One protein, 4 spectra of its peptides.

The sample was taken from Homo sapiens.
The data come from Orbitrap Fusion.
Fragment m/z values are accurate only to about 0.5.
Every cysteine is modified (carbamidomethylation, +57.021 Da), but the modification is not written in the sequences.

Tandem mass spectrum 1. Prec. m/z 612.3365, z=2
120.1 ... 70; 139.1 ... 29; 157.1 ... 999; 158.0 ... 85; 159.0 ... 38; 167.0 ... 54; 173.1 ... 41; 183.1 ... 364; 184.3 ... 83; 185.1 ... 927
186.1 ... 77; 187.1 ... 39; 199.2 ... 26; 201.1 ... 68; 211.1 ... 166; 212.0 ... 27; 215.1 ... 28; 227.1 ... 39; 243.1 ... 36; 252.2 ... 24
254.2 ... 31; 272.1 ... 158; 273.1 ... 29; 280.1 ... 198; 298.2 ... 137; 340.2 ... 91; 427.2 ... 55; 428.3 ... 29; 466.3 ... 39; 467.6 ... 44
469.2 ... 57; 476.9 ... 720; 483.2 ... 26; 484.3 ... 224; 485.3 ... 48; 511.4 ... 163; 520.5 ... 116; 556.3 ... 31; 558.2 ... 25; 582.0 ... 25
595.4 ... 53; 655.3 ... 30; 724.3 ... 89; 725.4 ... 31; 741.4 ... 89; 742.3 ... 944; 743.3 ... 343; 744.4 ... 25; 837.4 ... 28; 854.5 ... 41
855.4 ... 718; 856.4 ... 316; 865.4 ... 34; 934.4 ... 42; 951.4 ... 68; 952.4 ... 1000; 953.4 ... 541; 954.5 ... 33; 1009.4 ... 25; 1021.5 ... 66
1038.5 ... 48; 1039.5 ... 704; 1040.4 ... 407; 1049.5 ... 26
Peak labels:
y7: 952.4
a2: 157.1
y5: 742.3
y1 or b2: 185.1
y7 2+: 476.9
y6: 855.4
y8: 1039.5
y7 isotope: 953.4
y8 isotope: 1040.4
y5 isotope: 743.3
y6 isotope: 856.4
y3: 484.3
y2-H2O: 280.1
y8-H2O 2+: 511.4
b3: 272.1
y2: 298.2
y8 2+: 520.5
y5-H2O: 724.3
y3 isotope: 485.3
y7-H2O: 934.4
y3-H2O: 466.3
b3-H2O: 254.2
y6-H2O: 837.4
Proposed peptide: ALSPLEEWLR[+10.0083] [99%]

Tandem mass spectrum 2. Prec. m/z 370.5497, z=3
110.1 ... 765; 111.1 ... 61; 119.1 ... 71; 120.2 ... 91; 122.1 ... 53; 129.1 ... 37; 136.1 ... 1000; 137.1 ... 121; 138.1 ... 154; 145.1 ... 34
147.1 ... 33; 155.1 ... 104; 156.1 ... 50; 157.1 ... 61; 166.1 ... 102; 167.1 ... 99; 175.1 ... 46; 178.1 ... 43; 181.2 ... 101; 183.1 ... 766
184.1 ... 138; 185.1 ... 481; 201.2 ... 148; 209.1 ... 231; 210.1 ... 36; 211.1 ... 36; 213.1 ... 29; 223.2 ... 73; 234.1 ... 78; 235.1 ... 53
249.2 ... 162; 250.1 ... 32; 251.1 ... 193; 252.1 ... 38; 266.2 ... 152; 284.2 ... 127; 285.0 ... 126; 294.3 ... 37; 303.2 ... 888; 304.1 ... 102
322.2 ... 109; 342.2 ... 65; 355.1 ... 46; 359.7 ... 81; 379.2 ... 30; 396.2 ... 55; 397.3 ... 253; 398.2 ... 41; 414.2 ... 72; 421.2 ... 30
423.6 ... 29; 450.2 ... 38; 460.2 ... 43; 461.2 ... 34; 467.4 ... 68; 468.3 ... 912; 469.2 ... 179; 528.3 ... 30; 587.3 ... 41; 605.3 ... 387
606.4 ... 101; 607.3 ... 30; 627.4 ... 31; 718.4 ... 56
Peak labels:
immonium Y: 136.1
y4: 468.3
y5 2+: 303.2
immonium H: 110.1
y1: 185.1
y5: 605.3
y3: 397.3
y4 isotope: 469.2
y2-H2O: 266.2
a2: 201.2
y2: 284.2
y5 isotope: 606.4
y6 2+: 359.7
y6: 718.4
y3 isotope: 398.2
b2-H2O: 211.1
y3-H2O: 379.2
Proposed peptide: EVYLHAIVR[+10.0083] [99%]

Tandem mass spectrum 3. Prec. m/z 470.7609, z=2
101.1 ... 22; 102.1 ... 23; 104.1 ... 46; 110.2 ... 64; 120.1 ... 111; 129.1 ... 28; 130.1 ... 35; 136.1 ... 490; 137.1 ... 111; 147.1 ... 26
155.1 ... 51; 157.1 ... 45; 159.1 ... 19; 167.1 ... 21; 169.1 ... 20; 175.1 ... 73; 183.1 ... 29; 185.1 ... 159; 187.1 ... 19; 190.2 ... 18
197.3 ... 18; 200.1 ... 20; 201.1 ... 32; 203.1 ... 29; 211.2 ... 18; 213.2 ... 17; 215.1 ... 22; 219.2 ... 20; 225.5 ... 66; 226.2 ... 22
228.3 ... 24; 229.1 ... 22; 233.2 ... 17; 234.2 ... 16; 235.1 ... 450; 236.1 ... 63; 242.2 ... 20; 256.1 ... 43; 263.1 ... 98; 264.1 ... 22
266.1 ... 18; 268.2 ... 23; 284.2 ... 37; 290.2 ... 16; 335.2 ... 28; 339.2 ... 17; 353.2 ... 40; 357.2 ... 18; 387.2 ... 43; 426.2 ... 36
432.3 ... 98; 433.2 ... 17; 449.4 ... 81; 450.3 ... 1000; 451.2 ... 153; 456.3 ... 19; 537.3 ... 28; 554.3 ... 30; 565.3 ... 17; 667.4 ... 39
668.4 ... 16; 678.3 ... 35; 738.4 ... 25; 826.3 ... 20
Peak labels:
y4: 450.3
a2: 235.1
y1: 185.1
y4 isotope: 451.2
b2: 263.1
y4-H2O: 432.3
y2: 256.1
y3: 353.2
b6-H2O: 667.4
y6: 678.3
y3-H2O: 335.2
b7-H2O: 738.4
y1-H2O: 167.1
b6-H2O isotope: 668.4
Proposed peptide: YVLDPPAR[+10.0083] [99%]

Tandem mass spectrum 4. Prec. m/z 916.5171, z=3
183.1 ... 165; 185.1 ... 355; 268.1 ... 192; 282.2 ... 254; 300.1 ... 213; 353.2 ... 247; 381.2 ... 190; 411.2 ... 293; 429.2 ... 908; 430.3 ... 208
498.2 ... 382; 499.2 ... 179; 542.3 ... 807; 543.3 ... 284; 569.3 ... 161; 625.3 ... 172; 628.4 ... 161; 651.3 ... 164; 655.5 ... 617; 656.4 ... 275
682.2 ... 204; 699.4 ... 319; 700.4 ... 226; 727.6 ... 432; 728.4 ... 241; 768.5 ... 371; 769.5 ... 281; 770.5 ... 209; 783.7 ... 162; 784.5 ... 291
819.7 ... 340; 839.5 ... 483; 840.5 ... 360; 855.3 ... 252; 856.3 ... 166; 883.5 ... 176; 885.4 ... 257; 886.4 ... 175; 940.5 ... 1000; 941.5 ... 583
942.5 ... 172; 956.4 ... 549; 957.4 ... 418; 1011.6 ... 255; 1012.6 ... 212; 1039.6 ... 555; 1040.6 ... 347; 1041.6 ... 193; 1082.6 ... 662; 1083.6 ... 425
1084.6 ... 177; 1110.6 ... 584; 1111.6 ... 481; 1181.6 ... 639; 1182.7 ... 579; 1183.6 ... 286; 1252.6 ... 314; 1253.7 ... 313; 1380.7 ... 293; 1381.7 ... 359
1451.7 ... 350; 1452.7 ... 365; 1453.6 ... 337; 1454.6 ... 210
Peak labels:
y8: 940.5
y3: 429.2
y4: 542.3
y11: 1181.6
y5: 655.5
y10: 1110.6
y8 isotope: 941.5
y11 isotope: 1182.7
y9: 1039.6
b9: 956.4
y7: 839.5
y10 isotope: 1111.6
b14 2+: 727.6
b9 isotope: 957.4
y6: 768.5
y1: 185.1
y9 isotope: 1040.6
b16 2+: 819.7
b6: 699.4
y3-H2O: 411.2
y4 isotope: 543.3
y5 isotope: 656.4
b8: 885.4
b17 2+: 855.3
y3 isotope: 430.3
b8 isotope: 886.4
b15 2+: 783.7
b5: 628.4
Proposed peptide: LHTYLAGEAPTLADLAAVTALLLPFR[+10.0083] [99%]

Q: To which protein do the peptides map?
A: Valine--tRNA ligase (VARS1, P26640).

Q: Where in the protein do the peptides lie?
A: ALSPLEEWLR (138-147), LHTYLAGEAPTLADLAAVTALLLPFR (148-173), YVLDPPAR (174-181), EVYLHAIVR (848-856).

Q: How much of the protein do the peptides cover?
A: 4% (53 of 1264 residues).